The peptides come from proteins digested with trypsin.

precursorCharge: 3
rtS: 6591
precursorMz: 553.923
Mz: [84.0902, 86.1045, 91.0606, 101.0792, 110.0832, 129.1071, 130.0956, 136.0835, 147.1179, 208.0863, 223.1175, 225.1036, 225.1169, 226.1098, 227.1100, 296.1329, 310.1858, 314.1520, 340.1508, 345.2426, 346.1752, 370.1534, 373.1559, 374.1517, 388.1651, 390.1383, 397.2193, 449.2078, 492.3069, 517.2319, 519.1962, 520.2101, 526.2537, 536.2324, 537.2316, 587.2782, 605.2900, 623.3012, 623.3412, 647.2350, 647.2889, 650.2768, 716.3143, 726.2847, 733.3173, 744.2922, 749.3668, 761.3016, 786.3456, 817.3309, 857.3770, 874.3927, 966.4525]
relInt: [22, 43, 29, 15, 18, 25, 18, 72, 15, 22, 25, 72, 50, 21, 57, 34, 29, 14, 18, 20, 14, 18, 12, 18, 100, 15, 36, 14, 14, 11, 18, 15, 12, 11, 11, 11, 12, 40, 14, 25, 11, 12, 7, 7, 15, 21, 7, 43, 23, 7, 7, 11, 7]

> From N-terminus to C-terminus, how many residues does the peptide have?
Number of residues: 13.

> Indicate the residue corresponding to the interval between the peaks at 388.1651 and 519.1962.
Peak-to-peak difference 131.0311; matches methionine (M), residue mass 131.0405.

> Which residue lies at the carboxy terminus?
Residue: lysine (K).

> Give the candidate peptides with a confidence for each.
SHYMQNLYPESYK - 0.99

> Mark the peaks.
b3-18 = 370.1534, internal MQN = 374.1517, b3 = 388.1651, b4 = 519.1962, y4 = 526.2537, y5-18 = 605.2900, y5 = 623.3012, b6 = 761.3016, b7-17 = 857.3770, b7 = 874.3927

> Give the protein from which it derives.
Oxygen-insensitive NADPH nitroreductase (rdxA, Q9ZKP7, Helicobacter pylori), residues 98 to 110.

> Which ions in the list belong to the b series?
b3, b4, b6 and b7.